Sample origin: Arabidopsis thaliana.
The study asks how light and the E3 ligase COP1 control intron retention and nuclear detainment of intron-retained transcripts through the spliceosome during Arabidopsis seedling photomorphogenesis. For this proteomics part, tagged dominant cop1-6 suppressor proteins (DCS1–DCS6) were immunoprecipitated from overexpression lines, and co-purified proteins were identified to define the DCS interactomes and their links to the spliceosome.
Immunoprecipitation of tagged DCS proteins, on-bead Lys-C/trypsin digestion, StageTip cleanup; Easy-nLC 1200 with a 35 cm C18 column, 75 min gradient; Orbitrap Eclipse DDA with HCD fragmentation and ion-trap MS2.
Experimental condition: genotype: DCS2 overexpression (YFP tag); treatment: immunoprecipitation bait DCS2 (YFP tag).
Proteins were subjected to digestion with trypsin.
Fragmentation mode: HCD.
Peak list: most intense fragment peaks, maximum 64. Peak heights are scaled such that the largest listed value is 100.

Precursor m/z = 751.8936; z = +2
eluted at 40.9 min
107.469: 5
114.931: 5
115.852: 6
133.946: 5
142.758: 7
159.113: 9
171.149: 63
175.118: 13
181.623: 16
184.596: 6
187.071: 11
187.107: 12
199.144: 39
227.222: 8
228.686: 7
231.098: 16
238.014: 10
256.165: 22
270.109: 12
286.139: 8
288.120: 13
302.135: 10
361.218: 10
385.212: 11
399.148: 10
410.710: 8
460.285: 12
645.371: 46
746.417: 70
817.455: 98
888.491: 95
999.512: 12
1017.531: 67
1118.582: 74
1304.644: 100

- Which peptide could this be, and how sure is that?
  VVGETEAATGQVSVR (prob. 99%)

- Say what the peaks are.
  [(175.118, "y1"), (361.218, "y3"), (460.285, "y4"), (645.371, "y6"), (746.417, "y7"), (817.455, "y8"), (888.491, "y9"), (1017.531, "y10"), (1118.582, "y11"), (1304.644, "y13"), (199.144, "b2"), (256.165, "b3"), (385.212, "b4"), (999.512, "y10-H2O"), (171.149, "a2"), (159.113, "int VS-CO"), (187.071, "int GE"), (187.107, "int VS"), (231.098, "int ET"), (270.109, "int GET-H2O"), (286.139, "int VGE"), (288.120, "int GET"), (302.135, "int TEA")]

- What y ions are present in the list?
  y1, y3, y4, y6, y7, y8, y9, y10, y11 and y13.

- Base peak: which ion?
  The ion at m/z 1304.644 is y13, corresponding to the last 13 residues (GETEAATGQVSVR), charge 1+.

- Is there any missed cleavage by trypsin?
  Missed sites: 0.